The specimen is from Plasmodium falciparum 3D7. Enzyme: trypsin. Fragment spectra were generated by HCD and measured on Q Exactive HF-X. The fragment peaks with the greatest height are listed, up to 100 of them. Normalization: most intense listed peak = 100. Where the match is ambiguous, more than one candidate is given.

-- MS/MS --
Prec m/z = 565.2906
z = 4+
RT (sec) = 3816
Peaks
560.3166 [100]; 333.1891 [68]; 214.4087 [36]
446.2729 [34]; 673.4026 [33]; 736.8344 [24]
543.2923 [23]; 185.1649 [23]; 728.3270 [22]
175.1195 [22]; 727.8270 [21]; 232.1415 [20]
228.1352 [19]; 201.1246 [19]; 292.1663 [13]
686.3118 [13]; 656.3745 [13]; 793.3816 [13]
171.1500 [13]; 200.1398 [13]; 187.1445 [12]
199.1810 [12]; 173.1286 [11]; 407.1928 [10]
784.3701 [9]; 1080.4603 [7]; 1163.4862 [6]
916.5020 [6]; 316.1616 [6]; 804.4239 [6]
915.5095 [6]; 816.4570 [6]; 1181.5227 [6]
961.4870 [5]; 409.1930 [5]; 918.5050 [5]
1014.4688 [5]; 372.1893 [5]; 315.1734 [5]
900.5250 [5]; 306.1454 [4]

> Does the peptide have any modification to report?
No, none.

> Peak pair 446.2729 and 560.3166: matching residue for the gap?
For a gap of 114.0437, the match is asparagine (N), with residue mass 114.0429.

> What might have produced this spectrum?
- YKDLGNGEHLEDTILNITGR (secure)

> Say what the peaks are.
175.1195  y1
232.1415  y2
333.1891  y3
446.2729  y4
560.3166  y5
673.4026  y6
292.1663  b2
407.1928  b3
1014.4688  b9
686.3118  b12++
736.8344  b13++
793.3816  b14++
316.1616  y3-NH3
543.2923  y5-NH3
656.3745  y6-NH3
727.8270  b13-H2O++
728.3270  b13-NH3++
784.3701  b14-H2O++
200.1398  LN-CO internal
228.1352  LN internal